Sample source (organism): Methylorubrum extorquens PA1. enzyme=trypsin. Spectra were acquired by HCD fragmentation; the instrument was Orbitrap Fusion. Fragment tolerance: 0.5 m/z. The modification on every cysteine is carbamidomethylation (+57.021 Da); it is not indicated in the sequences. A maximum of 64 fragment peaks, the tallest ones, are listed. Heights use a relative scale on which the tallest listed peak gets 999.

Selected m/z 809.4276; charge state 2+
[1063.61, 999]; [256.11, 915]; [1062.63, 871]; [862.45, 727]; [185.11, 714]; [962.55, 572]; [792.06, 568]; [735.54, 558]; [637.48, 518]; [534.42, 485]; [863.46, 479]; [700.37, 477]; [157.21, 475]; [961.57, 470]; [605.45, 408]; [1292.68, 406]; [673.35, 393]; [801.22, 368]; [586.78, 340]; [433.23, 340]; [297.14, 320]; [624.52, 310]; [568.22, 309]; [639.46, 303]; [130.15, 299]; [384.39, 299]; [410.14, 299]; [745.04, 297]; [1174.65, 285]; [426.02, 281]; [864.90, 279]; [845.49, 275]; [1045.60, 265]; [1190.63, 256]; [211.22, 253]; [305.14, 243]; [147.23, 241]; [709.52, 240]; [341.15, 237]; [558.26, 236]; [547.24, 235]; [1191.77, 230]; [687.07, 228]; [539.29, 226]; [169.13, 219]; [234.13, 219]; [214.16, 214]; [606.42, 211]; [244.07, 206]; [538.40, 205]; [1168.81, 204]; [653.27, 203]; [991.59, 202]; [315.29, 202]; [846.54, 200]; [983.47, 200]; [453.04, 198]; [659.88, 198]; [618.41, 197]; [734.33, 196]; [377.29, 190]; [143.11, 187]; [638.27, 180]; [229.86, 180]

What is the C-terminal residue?
K = lysine.

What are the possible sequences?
{"IAAATQTVQEATQASK": "99%"}

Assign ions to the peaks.
y(1)-NH3	130.15
y(1)	147.23
a(2)	157.21
b(2)	185.11
y(2)	234.13
b(3)	256.11
y(3)	305.14
b(5)-H2O	410.14
y(4)	433.23
y(5)	534.42
b(6)-H2O	538.40
b(6)-NH3	539.29
y(6)	605.45
y(6) M+1	606.42
b(7)-H2O	639.46
y(7)	734.33
y(8)-NH3	845.49
y(8)	862.45
y(8) M+1	863.46
y(9)	961.57
y(10)-NH3	1045.60
y(10)	1062.63
y(11)	1190.63
y(11) M+1	1191.77